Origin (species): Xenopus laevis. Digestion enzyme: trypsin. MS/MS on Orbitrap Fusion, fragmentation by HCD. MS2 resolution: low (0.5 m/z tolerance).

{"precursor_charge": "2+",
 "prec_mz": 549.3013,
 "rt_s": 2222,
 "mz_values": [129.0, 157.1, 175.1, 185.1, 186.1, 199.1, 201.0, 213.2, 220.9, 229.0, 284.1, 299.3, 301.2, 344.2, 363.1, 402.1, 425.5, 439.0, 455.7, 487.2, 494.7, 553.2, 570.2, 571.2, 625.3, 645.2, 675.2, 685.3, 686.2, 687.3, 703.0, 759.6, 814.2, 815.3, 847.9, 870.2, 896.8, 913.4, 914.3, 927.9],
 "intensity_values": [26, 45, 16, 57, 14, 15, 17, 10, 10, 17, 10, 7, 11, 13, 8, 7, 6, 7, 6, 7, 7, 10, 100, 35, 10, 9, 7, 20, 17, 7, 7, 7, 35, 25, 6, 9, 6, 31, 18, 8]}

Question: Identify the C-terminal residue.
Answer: Arginine, written R.

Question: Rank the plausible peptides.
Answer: ALVEDPALNR (confidence 99%)

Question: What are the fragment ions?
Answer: 157.1 = a2, 175.1 = y1, 185.1 = b2, 284.1 = b3, 402.1 = y3, 553.2 = y5-NH3, 570.2 = y5, 571.2 = y5 13C, 625.3 = b6, 685.3 = y6, 814.2 = y7, 913.4 = y8, 914.3 = y8 13C

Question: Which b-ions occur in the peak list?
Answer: b2, b3 and b6.